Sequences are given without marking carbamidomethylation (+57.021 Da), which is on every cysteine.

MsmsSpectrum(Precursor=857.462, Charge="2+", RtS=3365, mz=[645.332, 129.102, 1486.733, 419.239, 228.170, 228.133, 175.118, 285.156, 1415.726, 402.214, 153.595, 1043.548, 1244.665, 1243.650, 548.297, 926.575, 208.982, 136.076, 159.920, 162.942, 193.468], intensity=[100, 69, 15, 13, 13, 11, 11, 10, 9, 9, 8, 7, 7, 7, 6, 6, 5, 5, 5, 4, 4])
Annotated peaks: 175.118 y1; 228.170 b2; 402.214 y3-NH3; 419.239 y3; 645.332 y5; 1043.548 y9
Best hit: VKAGDTVAVIDPEPFR (very likely)
Modifications: none
Theoretical neutral mass: 1712.9097 Da
Explained intensity: 47%
Cleavages seen: 5 of 15
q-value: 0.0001
Source protein: Putative Efflux transporter, RND family, MFP subunit, Macrolide-specific efflux protein (macA, A0A0K2G941)
Organism: Nitrospira moscoviensis
Measured neutral mass: 1712.909 Da
Stretches of unproven order: V1-K2, A3-V7, A8-D11, P12-E13, P14-F15

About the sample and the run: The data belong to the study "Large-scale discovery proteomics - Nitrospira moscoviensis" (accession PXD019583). Species: Nitrospira moscoviensis. The sample: run type: fraction series; strain: M-1; genome: NZ_CP011801.1; material: cells; medium: NOB mineral salts medium with nitrite; setting: membrane bioreactor, steady state; extract: soluble protein fraction, high pH reversed-phase fractionated; fraction: high pH fraction 4. Cleaved with trypsin. MS used: Q Exactive.